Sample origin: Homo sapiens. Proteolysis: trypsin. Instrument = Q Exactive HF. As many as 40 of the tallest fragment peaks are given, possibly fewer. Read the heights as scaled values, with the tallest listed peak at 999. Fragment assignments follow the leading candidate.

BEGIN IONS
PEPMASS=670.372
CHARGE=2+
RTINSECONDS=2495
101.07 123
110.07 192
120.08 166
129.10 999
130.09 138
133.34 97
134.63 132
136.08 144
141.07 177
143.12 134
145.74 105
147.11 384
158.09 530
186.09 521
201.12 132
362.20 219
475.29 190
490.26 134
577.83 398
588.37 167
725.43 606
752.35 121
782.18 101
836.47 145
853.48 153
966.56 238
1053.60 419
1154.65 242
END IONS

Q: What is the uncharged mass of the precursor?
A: 1338.729 Da; that is (m/z − 1.00728) times 2.

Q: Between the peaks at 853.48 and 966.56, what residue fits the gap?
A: Observed difference: 113.08. Matching residue: leucine or isoleucine (L/I). Residue mass: 113.08.

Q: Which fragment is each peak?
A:
- 129.10: y1-18
- 725.43: y7
- 158.09: a2
- 186.09: b2
- 1053.60: y10
- 577.83: y11^2+
- 147.11: y1
- 1154.65: y11
- 966.56: y9
- 362.20: y4
- 110.07: imm. H
- 475.29: y5
- 588.37: y6
- 853.48: y8
- 836.47: y8-17
- 130.09: y1-17
- 201.12: y2-17
- 101.07: imm. Q

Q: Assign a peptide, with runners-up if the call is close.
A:
1. NATSLQHLLSGAK (prob. 99%)

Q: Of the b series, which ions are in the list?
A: b2.